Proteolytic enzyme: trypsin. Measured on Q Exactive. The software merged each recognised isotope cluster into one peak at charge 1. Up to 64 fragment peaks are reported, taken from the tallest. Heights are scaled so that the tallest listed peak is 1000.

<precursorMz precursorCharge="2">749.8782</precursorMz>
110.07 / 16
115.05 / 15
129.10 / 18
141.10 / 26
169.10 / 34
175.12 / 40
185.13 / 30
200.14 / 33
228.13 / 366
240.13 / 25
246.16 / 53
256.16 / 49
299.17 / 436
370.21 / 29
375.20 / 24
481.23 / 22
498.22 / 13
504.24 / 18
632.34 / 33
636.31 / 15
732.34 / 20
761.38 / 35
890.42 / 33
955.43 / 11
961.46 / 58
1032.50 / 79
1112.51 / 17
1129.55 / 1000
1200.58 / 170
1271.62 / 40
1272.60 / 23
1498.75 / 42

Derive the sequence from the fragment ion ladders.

The precursor ion at m/z 749.8782 carries charge 2+, so its neutral mass is 1497.742 Da.

Here is the y series, read from the C-terminus and starting from water plus a proton (19.018):
y1 175.12: +156.10 = R
y2 246.16: +71.04 = A
y3 375.20: +129.04 = E
y4 504.24: +129.04 = E
y5 632.34: +128.10 = K
y6 761.38: +129.04 = E
y7 890.42: +129.04 = E
y8 961.46: +71.04 = A
y9 1032.50: +71.04 = A
y10 1129.55: +97.05 = P
y11 1200.58: +71.03 = A
y12 1271.62: +71.04 = A
From the last y ion to the whole peptide (MH+): 227.13 = a gap consistent with A + R, or L/I + N, or Q + V

b ladder (N-terminus first), start = proton (1.007):
b(n) 115.05: +114.04 = tentatively N, or G + G
b(n) 228.13: +113.08 = L/I
b(n) 299.17: +71.04 = A
b(n) 370.21: +71.04 = A

That gives [114.04]LAAPAAEEKEEAR; these steps do not settle the rest. Each L may be isoleucine.

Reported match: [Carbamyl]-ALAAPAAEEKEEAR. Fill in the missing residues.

The gap of 114.04 is [Carbamyl]-A, calculated 114.043.
Total: 1497.742 Da calculated, 1497.742 Da from the precursor.

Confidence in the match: 0.85
Matched peaks:
* 175.12 = y1
* 246.16 = y2
* 375.20 = y3
* 504.24 = y4
* 632.34 = y5
* 761.38 = y6
* 890.42 = y7
* 961.46 = y8
* 481.23 = y8(2+)
* 1032.50 = y9
* 1129.55 = y10
* 1200.58 = y11
* 1271.62 = y12
* 636.31 = y12(2+)
* 115.05 = b1
* 228.13 = b2
* 299.17 = b3
* 370.21 = b4
* 1112.51 = y10-NH3
* 200.14 = a2
* 1498.75 = prec
* 141.10 = internal AP-CO
* 169.10 = internal AP
* 185.13 = internal LA
* 240.13 = internal AAP
* 256.16 = internal LAA